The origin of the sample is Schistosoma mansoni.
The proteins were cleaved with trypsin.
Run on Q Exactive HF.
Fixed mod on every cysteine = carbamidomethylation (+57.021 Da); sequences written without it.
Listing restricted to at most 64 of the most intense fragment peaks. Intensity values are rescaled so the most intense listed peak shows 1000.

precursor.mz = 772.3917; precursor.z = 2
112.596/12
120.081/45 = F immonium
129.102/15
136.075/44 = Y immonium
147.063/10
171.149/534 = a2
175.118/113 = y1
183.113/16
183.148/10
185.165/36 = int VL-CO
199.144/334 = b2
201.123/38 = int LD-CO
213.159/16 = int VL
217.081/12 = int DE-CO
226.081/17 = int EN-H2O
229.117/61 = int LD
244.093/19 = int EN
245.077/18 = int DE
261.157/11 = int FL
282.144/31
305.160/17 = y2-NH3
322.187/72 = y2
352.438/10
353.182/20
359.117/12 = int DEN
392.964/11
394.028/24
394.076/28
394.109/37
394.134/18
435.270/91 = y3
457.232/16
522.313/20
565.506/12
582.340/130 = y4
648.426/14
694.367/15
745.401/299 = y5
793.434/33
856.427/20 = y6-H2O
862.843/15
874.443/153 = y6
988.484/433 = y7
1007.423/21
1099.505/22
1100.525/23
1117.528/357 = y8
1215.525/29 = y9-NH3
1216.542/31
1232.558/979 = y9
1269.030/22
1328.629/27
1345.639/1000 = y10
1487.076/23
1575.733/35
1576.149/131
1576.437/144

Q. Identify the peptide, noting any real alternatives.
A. VVLDENEYFLFR
Estimated confidence: 0.99

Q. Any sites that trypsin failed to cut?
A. No, none.